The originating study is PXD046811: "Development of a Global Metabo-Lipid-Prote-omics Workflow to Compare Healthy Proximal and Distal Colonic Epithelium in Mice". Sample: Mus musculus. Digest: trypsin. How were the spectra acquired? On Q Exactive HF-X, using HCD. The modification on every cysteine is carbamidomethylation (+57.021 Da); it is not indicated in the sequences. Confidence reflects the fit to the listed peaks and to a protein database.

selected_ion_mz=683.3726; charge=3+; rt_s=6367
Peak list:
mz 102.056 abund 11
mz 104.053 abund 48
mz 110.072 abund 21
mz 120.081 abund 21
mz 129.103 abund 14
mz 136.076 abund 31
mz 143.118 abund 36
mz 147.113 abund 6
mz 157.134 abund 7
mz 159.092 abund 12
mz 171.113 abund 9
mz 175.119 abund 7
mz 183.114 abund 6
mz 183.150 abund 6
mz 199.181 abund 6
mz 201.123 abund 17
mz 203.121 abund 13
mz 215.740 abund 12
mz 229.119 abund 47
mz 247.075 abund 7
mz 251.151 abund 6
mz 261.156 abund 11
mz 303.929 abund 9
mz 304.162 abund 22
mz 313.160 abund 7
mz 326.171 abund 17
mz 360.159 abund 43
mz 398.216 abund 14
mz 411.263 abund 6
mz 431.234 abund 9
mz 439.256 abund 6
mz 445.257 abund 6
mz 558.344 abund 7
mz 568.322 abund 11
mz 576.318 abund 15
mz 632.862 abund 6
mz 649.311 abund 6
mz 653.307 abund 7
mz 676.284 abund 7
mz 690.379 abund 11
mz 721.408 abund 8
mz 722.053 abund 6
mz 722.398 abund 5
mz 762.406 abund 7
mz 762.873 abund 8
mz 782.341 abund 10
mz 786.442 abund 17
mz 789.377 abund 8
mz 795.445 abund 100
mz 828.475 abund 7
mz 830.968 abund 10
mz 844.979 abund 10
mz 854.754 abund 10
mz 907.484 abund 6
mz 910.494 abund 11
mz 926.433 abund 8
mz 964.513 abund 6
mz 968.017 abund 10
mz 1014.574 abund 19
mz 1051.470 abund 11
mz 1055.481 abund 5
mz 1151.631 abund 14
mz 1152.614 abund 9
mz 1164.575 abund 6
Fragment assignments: 147.113: y1, 261.156: y3, 398.216: y4, 568.322: y6, 828.475: y8, 1014.574: y10, 1151.631: y11, 576.318: y11 2+, 632.862: y12 2+, 690.379: y13 2+, 795.445: y15 2+, 844.979: y16 2+, 910.494: y17 2+, 968.017: y18 2+, 229.119: b2, 360.159: b3, 129.103: y1-H2O, 786.442: y15-H2O 2+, 201.123: a2, 143.118: internal LG-CO, 171.113: internal LG, 247.075: internal DM, 251.151: internal LH, 326.171: internal PID, 439.256: internal PIDL, 104.053: imm M, 110.072: imm H, 120.081: imm F
Best hit: IDMVPIDLHSVFLGIHGGK 99%
Matched intensity: 63%
Bonds covered: 13 of 18
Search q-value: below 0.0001
Source protein: Interleukin-1 receptor antagonist protein (Il1rn, P25085)
Residues: 72-90
Species: Mus musculus
Precursor neutral mass: 2047.096 Da